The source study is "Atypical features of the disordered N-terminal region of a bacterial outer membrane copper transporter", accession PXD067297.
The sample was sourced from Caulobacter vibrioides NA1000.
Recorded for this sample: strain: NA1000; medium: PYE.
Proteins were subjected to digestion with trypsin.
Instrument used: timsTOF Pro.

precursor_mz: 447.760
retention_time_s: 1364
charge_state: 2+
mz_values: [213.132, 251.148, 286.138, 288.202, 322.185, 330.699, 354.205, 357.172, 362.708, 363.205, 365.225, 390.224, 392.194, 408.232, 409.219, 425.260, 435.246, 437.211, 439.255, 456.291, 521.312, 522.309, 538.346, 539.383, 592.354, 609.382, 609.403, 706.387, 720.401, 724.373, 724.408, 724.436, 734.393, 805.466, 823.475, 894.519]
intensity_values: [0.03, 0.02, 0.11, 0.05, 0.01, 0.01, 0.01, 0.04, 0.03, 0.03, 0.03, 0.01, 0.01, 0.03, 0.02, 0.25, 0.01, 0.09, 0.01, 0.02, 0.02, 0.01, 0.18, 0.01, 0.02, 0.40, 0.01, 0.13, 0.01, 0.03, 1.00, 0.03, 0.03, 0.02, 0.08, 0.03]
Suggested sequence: AVDAIHLR
How sure: 99%
Elemental formula: C39H67N13O11
Calculated mass: 893.5083 Da
Matched intensity: 83%
Bond coverage: 7 of 7
From protein: Tas protein (CCNA_03777, A0A0H3CEA3)
Location: 337-344
Protein's organism: Caulobacter vibrioides
Measured neutral mass: 893.505 Da
Identified fragments: {"724.41": "y6", "609.38": "y5", "425.26": "y3", "538.35": "y4", "286.14": "b3", "437.21": "int DAIH", "823.48": "y7", "288.20": "y2", "357.17": "b4", "362.71": "y6++", "408.23": "y3-NH3", "521.31": "y4-NH3", "805.47": "y7-H2O", "251.15": "int IH", "592.35": "y5-NH3", "720.40": "b7", "322.19": "int AIH"}